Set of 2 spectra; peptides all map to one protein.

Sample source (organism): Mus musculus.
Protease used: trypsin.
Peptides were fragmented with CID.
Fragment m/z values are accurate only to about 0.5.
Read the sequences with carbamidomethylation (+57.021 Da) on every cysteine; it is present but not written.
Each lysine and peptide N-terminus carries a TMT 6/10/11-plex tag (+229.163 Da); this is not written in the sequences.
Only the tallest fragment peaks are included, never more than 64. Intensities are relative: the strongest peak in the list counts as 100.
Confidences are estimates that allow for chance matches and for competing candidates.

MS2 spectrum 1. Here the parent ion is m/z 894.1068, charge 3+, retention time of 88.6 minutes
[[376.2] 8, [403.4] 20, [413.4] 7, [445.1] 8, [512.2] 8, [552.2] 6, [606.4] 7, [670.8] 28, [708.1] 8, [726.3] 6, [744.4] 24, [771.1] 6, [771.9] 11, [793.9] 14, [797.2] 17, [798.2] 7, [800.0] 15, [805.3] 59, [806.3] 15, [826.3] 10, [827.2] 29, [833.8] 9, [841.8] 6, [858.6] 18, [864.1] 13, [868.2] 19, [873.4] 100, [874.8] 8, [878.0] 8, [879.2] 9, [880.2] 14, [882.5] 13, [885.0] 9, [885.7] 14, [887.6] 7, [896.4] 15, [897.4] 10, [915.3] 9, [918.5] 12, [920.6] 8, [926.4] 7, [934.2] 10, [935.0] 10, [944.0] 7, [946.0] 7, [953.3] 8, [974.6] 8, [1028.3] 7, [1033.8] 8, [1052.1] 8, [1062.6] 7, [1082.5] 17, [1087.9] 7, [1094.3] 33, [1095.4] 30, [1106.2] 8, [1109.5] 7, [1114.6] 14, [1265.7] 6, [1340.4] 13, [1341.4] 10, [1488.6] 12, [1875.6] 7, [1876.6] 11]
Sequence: YFWAVGEEEFVCEPPVVTHR [0.99]
Matched peaks:
403.4: y7 2+
512.2: y4
670.8: y11 2+
726.3: b3
744.4: b10 2+
793.9: b11 2+
797.2: b4
798.2: b4 13C
800.0: y13 2+
805.3: y7
806.3: y7 13C
864.1: y14 2+
896.4: b5
897.4: b5 13C
934.2: y8
953.3: b6
1082.5: b7
1094.3: y9
1340.4: y11 or b9
1875.6: b13

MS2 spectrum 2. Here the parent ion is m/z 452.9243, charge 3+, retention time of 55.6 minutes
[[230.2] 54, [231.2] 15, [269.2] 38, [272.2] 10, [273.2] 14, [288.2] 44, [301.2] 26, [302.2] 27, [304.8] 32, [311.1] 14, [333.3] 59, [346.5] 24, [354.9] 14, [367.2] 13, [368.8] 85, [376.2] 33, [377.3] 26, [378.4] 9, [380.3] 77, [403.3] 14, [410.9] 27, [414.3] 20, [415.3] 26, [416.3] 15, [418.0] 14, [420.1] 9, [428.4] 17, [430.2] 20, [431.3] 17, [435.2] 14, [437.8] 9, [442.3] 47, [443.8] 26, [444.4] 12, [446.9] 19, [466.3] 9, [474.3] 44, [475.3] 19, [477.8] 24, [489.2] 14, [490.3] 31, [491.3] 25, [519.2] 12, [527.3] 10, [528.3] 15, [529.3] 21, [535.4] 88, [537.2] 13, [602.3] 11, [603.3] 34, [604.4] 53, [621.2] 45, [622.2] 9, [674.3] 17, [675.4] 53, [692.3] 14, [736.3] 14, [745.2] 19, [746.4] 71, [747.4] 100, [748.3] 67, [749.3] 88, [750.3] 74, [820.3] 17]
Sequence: HVAAGAFADLR [0.99]
Matched peaks:
269.2: b3 2+
288.2: y2
304.8: b4 2+
311.1: y5 2+
333.3: b5 2+
346.5: y6 2+
367.2: b1
368.8: b6 2+
403.3: y3
410.9: y8 2+
442.3: b7 2+
466.3: b2
474.3: y4
475.3: y4 13C
477.8: b8 2+
519.2: b3-H2O
535.4: b9 2+
537.2: b3
621.2: y5
622.2: y5 13C
692.3: y6
736.3: b6
749.3: y7
820.3: y8

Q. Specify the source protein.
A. Leucine-rich repeat and fibronectin type-III domain-containing protein 3 (Lrfn3, Q8BLY3).

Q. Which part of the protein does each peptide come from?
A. HVAAGAFADLR (97-107), YFWAVGEEEFVCEPPVVTHR (282-301).

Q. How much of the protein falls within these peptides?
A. 31 of 626 residues (5%).